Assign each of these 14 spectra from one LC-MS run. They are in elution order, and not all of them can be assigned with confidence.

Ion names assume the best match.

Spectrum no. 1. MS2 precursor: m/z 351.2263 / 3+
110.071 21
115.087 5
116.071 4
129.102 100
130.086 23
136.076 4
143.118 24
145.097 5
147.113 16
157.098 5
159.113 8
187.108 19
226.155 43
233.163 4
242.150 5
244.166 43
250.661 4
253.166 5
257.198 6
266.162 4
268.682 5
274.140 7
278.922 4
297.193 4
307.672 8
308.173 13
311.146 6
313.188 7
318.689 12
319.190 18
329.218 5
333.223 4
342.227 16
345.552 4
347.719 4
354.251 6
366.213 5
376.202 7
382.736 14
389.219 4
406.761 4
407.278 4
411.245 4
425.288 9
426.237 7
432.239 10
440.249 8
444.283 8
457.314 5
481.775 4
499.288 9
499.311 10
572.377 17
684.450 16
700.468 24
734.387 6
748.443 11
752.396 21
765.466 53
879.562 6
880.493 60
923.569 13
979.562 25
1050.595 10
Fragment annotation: 187.108 y2 +PA | 274.140 y3 +S | 499.288 y5 +PK | 923.569 y9 | 226.155 b2 +KP | 354.251 b3 +K | 233.163 b4-NH3++ | 268.682 b5-NH3++ | 345.552 precursor-NH3+++
Top hit: KPKKAPKSPA
How sure: probable
PTMs: none
Measured neutral mass: 1050.657 Da
Stretches of unproven order: K4-A5, P6-K7, P9-A10

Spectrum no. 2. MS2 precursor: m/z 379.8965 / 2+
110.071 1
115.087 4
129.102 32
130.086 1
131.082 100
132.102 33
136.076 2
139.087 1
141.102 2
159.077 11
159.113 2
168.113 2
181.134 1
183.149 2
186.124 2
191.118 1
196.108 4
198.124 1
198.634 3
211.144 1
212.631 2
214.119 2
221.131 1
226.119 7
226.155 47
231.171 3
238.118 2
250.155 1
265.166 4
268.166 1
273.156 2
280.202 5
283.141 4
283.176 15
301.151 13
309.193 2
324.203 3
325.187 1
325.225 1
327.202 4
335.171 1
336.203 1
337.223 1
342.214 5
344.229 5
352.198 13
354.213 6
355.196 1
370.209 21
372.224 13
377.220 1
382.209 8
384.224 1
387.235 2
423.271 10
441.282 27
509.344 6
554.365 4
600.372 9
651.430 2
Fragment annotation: -
Top hit: no reliable match
Measured neutral mass: 757.778 Da

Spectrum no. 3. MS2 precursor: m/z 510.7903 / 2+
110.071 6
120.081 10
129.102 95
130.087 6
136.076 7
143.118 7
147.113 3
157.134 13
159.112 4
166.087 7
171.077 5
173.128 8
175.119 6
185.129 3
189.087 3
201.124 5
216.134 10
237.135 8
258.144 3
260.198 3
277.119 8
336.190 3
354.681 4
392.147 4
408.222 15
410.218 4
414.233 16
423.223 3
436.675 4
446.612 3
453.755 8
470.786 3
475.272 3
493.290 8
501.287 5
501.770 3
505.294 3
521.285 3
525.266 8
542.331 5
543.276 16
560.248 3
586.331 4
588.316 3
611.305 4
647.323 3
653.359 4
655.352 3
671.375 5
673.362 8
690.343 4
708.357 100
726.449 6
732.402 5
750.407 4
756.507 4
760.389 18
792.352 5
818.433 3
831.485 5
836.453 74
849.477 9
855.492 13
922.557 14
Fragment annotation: 166.087 y1 +F | 423.223 y3 +KE | 611.305 y5 +TS | 708.357 y6 +P | 354.681 y6++ | 836.453 y7 +K | 475.272 y8++ +I | 185.129 b2 +AI | 726.449 b7 | 855.492 b8 +E | 277.119 y2-H2O | 690.343 y6-H2O | 818.433 y7-H2O | 410.218 y7-NH3++ | 157.134 a2 | 171.077 internal-TS-H2O | 189.087 internal-TS | 216.134 internal-SK | 258.144 internal-KE | 414.233 internal-KPTS | 543.276 internal-PTSKE | 120.081 imm. F
Top hit: AIKPTSKEF
How sure: secure
PTMs: none
Measured neutral mass: 1019.566 Da
Stretches of unproven order: T5-S6

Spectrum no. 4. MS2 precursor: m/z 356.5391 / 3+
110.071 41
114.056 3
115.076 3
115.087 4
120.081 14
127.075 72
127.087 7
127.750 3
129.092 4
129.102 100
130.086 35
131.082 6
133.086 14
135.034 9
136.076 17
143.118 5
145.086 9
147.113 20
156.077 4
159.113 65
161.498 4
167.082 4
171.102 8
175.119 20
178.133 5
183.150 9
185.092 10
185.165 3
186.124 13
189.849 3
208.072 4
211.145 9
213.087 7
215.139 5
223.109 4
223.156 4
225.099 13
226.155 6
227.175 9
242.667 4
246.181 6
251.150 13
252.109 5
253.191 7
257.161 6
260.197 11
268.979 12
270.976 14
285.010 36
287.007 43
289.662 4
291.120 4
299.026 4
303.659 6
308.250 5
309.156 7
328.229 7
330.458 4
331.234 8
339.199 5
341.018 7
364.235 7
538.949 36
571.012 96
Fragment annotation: -
Top hit: no reliable match
Measured neutral mass: 1066.595 Da

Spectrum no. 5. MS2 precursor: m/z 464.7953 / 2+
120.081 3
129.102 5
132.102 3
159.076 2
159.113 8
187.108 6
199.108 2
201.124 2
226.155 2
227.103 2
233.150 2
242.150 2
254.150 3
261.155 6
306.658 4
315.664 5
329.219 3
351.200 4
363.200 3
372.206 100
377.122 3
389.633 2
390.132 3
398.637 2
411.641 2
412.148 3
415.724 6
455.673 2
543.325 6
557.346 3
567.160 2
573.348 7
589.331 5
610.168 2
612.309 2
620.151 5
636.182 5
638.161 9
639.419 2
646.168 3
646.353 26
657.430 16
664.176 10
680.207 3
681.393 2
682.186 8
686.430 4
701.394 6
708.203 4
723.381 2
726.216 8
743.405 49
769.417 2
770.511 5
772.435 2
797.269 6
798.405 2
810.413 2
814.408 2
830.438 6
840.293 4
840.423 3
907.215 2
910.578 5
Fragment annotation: -
Top hit: unknown
Measured neutral mass: 927.576 Da

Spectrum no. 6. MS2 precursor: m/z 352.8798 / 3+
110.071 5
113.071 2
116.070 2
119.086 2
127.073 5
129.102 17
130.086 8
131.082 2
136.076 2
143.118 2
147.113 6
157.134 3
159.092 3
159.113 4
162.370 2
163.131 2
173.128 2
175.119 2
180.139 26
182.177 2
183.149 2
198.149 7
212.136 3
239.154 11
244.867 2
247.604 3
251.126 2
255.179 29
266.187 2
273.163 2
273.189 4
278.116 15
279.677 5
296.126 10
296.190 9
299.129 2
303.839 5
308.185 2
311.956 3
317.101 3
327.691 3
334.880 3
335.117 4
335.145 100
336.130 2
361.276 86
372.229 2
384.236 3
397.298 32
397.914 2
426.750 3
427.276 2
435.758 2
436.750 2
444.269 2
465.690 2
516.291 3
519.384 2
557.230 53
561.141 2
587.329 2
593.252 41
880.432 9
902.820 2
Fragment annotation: -
Top hit: no reliable match
Measured neutral mass: 1055.618 Da

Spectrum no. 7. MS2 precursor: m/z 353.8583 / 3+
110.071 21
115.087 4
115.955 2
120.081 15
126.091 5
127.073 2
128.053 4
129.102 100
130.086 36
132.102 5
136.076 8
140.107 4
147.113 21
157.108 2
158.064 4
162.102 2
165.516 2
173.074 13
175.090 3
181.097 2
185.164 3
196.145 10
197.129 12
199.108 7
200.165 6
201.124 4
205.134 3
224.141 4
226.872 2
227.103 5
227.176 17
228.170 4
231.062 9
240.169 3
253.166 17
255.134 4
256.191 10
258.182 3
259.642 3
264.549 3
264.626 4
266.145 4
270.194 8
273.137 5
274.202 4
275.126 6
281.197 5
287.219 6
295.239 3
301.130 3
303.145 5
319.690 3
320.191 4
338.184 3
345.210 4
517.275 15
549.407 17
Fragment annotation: -
Top hit: no confident match
Measured neutral mass: 1058.553 Da

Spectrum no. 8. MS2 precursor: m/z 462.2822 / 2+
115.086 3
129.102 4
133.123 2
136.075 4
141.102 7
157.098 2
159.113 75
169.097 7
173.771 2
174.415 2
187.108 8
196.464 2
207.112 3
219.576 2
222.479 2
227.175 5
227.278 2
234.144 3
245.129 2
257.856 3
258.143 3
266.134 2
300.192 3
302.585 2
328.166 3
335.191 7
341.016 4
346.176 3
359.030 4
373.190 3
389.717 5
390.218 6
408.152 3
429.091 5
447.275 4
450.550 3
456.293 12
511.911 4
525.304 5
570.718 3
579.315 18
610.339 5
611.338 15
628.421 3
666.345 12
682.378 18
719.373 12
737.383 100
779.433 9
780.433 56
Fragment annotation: -
Top hit: unknown
Measured neutral mass: 922.550 Da
A peptide near this m/z would explain some peaks: SVASPFTSK (2+), giving 187.108 b2 | 234.144 y2 | 258.143 b3 | 335.191 y3 | 579.315 y5 | 666.345 y6 | 737.383 y7

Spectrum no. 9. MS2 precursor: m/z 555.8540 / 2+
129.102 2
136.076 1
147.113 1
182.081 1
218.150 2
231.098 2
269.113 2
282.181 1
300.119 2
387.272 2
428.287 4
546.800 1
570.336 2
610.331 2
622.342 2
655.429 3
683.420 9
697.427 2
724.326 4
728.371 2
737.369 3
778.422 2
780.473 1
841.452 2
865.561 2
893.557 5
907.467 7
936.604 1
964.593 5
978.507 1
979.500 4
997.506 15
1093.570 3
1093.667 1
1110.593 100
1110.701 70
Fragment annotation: 147.113 y1 +K | 218.150 y2 +A | 428.287 y4 +PL | 570.336 b5 | 683.420 b6 +I | 780.473 b7 +P | 893.557 b8 +L | 964.593 b9 +A | 129.102 y1-H2O | 655.429 a6 | 865.561 a8 | 936.604 a9 | 1110.701 precursor
Top hit: RVINSIPLAK
How sure: probable
PTMs: none
Measured neutral mass: 1109.693 Da
Stretches of unproven order: R1-S5

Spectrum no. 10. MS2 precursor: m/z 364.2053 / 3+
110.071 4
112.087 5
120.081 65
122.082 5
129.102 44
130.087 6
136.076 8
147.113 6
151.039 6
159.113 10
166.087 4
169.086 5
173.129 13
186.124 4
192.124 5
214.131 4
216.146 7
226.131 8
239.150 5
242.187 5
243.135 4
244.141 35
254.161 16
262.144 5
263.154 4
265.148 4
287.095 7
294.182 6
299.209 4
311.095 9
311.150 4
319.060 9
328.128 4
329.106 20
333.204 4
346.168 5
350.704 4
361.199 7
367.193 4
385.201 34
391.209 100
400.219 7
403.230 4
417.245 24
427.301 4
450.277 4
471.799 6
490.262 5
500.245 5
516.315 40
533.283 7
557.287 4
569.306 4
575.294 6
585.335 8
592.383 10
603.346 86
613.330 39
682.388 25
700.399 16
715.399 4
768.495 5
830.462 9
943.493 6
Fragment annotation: 417.245 y3 +REL | 516.315 y4 +V | 603.346 y5 +S | 700.399 y6 +P | 350.704 y6++ | 244.141 b2 +RS | 391.209 b3 +F | 575.294 b5 +PS | 830.462 b7 +VR | 243.135 y2-H2O | 400.219 y3-NH3 | 585.335 y5-H2O | 682.388 y6-H2O | 226.131 b2-H2O | 557.287 b5-H2O | 216.146 a2 | 569.306 internal-PSVRE | 112.087 imm. R-NH3 | 120.081 imm. F
Top hit: RSFPSVREL
How sure: secure
PTMs: none
Measured neutral mass: 1089.594 Da
Stretches of unproven order: R1-S2, E8-L9

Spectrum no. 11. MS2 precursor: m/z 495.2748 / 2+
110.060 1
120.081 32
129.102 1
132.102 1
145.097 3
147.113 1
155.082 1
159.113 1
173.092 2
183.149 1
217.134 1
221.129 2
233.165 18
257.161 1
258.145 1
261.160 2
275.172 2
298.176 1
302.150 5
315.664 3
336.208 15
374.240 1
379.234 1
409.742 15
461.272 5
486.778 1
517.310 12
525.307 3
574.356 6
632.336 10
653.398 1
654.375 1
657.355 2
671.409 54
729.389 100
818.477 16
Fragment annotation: -
Top hit: unassigned
Measured neutral mass: 988.535 Da
A peptide near this m/z would explain some peaks: ATFPLSVQK (2+), giving 147.113 y1 | 173.092 b2 | 275.172 y2 | 374.240 y3 | 461.272 y4 | 574.356 y5 | 671.409 y6 | 818.477 y7

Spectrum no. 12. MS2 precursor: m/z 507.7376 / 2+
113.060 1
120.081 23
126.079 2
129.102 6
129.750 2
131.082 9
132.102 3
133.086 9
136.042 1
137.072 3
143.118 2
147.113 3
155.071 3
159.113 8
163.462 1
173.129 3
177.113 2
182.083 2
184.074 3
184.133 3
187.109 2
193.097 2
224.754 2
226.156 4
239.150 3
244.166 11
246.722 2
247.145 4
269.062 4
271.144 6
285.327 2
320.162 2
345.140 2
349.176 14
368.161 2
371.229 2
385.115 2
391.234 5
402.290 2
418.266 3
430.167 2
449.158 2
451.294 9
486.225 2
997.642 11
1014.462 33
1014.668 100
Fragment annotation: -
Top hit: no reliable match
Measured neutral mass: 1013.461 Da

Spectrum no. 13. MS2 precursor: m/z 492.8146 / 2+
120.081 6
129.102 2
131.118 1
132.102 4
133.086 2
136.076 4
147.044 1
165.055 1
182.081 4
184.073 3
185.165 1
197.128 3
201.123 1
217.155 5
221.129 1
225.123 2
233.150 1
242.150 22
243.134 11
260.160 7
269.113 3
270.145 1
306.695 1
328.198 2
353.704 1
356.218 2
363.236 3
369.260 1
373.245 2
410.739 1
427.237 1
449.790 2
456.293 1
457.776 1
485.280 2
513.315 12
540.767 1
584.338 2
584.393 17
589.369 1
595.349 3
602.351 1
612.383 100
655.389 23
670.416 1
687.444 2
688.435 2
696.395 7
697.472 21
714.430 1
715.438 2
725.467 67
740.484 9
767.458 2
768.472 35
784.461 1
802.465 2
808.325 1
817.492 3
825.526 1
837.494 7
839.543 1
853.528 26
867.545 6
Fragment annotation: 132.102 y1 +L | 260.160 y2 +Q | 373.245 y3 +L | 369.260 b3 +RVI | 456.293 b4 +S | 513.315 b5 +G | 612.383 b6 +V | 306.695 b6++ | 725.467 b7 +L | 363.236 b7++ | 853.528 b8 +Q | 242.150 y2-H2O | 243.134 y2-NH3 | 356.218 y3-NH3 | 697.472 a7 | 825.526 a8 | 201.123 internal-IS
Top hit: RVISGVLQL
How sure: probable
PTMs: none
Measured neutral mass: 983.615 Da
Stretches of unproven order: R1-I3

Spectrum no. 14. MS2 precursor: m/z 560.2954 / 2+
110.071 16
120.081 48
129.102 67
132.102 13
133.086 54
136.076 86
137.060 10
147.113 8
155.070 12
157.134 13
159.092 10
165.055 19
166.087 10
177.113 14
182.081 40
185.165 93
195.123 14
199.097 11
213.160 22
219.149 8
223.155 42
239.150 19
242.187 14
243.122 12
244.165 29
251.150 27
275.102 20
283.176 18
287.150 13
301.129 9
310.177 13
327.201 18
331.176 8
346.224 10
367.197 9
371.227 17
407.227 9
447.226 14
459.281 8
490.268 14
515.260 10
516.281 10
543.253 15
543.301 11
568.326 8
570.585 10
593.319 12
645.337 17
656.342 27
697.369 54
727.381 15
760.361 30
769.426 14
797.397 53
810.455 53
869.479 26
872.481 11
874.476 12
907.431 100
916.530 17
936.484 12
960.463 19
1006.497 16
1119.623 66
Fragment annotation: 147.113 y1 +K | 244.165 y2 +P | 645.337 y5 +WNT | 760.361 y6 +D | 907.431 y7 +F | 1006.497 y8 +V | 213.160 b2 +LV | 129.102 y1-H2O | 327.201 y3-H2O | 185.165 a2 | 120.081 imm. F | 159.092 imm. W
Top hit: LVFDWNTPK
How sure: secure
PTMs: none
Measured neutral mass: 1118.576 Da
Stretches of unproven order: W5-T7

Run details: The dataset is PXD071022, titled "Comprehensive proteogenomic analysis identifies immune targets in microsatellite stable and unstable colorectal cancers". Derived from Homo sapiens. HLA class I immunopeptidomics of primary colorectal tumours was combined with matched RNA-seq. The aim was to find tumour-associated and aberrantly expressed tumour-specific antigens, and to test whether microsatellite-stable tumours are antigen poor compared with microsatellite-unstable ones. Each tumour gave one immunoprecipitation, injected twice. The sample: material: primary tumor tissue (colon); clinical group: colorectal adenocarcinoma; extract: HLA class I peptides (W6/32 immunoprecipitation). Proteolytic digestion was not part of the sample preparation. Analysis was carried out on Orbitrap Ascend.